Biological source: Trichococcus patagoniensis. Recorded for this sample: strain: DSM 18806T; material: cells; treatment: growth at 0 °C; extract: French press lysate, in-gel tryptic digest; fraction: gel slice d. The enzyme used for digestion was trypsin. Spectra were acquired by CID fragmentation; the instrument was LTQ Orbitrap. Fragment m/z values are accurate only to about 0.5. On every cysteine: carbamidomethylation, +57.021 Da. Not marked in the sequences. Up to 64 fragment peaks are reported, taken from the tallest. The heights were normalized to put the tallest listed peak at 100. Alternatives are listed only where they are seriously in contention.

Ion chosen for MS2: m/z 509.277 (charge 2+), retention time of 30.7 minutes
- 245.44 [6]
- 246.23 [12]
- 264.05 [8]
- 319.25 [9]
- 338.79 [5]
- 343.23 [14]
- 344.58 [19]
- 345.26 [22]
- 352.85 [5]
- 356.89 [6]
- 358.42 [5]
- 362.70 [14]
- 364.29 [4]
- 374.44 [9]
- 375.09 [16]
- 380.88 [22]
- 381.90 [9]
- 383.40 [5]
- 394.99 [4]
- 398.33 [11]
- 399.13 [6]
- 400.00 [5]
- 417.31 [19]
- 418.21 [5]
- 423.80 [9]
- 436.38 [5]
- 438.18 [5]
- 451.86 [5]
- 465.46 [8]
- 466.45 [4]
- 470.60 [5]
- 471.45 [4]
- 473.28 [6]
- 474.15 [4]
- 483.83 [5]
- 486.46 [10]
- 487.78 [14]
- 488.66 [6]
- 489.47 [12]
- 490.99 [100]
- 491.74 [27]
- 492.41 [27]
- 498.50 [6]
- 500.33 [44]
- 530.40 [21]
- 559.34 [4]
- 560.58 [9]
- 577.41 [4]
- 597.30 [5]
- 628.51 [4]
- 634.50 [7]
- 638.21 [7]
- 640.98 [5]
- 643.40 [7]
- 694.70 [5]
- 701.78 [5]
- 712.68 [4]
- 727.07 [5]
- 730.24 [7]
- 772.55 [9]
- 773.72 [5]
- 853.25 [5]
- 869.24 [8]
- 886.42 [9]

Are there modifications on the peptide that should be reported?
No, nothing to report.

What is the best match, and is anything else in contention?
MNEIIELR
Match confidence: high
Other possibilities: MENIEIIR, very low
More than one sequence is compatible with the scan.

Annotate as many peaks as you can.
417.31 [y3], 530.40 [y4], 643.40 [y5], 772.55 [y6], 886.42 [y7], 246.23 [b2], 375.09 [b3], 500.33 [precursor-18(2+)], 418.21 [y3 iso1], 773.72 [y6 iso1]

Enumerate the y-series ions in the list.
y3, y4, y5, y6 and y7.

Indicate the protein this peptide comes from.
Energy-coupling factor transport system ATP-binding protein (C8U37_1141, A0A2T5IHE0), residues 1 to 8.

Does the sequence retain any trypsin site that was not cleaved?
No missed sites.